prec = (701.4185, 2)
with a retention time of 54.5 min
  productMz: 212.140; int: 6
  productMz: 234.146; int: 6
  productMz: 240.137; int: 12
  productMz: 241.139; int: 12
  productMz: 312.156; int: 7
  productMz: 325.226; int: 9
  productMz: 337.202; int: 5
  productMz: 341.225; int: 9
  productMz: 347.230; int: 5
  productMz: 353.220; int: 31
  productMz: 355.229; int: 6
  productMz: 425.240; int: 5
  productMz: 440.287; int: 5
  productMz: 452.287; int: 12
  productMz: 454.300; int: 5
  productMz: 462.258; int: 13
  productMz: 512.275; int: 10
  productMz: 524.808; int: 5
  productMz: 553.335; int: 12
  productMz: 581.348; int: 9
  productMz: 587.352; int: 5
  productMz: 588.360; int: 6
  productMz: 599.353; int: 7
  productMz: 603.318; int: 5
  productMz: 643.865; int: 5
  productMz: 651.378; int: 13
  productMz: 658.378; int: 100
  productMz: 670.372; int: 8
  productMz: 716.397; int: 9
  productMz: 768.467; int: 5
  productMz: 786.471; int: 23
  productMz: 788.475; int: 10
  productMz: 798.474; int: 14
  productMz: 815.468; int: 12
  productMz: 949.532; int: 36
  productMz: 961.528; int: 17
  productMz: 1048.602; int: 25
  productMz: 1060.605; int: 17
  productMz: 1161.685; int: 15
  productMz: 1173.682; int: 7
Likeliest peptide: VQIQN(+0.98)KKVDISK with an M+1 precursor 30% / VQIQ(+0.98)NKKVDISK with an M+1 precursor 15%
Fragment matches for the first candidate: 234.146 (y(2)); 341.225 (b(3)); 347.230 (y(3)); 462.258 (y(4)); 587.352 (y(10)++); 651.378 (y(11)++); 1060.605 (y(9)); 1173.682 (y(10))

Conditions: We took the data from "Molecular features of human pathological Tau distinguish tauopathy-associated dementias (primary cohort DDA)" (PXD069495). The biological material was derived from Homo sapiens. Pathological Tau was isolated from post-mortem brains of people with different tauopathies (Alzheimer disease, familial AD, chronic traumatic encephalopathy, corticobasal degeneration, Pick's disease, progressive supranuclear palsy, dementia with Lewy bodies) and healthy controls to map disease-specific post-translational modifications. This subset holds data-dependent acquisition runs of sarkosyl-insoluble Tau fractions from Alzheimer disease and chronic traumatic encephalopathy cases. Conditions of this sample: material: cerebral cortex; clinical group: Alzheimer disease; extract: sarkosyl-insoluble fraction. Protease used: trypsin. MS/MS acquired on timsTOF Pro.